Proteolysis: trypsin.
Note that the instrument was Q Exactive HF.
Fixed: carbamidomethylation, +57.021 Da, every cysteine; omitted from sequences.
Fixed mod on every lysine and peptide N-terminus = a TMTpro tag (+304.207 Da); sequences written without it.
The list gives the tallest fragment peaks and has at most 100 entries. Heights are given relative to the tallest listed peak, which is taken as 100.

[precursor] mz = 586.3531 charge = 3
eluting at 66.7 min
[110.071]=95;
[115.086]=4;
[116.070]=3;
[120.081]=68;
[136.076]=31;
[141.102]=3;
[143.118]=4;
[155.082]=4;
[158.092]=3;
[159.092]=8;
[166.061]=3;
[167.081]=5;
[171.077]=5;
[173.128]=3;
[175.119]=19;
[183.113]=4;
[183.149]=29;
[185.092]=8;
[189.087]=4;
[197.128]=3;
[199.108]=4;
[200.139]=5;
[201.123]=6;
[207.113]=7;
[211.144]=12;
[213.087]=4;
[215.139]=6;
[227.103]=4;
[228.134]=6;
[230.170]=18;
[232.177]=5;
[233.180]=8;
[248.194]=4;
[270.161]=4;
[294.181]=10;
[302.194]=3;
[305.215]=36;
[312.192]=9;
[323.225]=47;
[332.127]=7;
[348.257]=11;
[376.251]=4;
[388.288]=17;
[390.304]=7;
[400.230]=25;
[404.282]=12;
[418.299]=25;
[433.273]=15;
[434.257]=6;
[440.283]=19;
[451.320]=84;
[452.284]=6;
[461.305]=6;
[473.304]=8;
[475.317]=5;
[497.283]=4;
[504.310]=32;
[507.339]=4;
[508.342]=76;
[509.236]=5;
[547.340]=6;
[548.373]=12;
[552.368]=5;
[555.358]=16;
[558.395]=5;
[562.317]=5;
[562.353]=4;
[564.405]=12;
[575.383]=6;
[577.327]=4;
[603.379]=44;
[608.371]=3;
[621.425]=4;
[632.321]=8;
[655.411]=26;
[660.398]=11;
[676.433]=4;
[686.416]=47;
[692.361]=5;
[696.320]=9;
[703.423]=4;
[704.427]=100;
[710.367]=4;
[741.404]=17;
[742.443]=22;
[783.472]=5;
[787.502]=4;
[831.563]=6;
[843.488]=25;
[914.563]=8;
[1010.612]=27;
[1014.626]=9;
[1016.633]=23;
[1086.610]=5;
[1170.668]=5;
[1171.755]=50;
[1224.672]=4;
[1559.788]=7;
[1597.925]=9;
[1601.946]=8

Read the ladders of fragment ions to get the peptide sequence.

Converting the precursor at m/z 586.3531 (3+) to neutral mass gives 1756.037 Da.

y series, reading in from the C-terminus, initial value water plus a proton (19.018):
y1 451.320: +432.302 = K(+304.21)
y2 508.342: +57.022 = G
y3 655.411: +147.069 = F
y4 742.443: +87.032 = S
y5 843.488: +101.045 = T
MH+ - last y ion: 913.56 = a gap, left open

We read the b series from the N-terminus, starting from a proton (1.007):
b1 433.273: +432.266 = Q with the terminal +304.21
b2 504.310: +71.037 = A
b3 603.379: +99.069 = V
b4 704.427: +101.048 = T
b6 914.563: +210.136 = a gap (could be L/I + P, in either order)

Reading, N- to C-terminus: QAVT<gap 210.136>TSFGK (unresolved stretches are given as masses).

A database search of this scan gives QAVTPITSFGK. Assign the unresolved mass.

PI accounts for the 210.136 gap (calc. 210.137).
Calculated mass 1756.038 Da; observed 1756.037 Da.

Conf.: 0.99
Assigned peaks:
b4: 704.427
y1: 451.320
y2: 508.342
imm F: 120.081
b4-18: 686.416
b3: 603.379
whole tag: 305.215
b2: 504.310
y3: 655.411
y5: 843.488
y4: 742.443
b1: 433.273
TPI-18 internal: 294.181
TPI internal: 312.192
b6: 914.563
a3: 575.383
b5-18: 783.472
a4: 676.433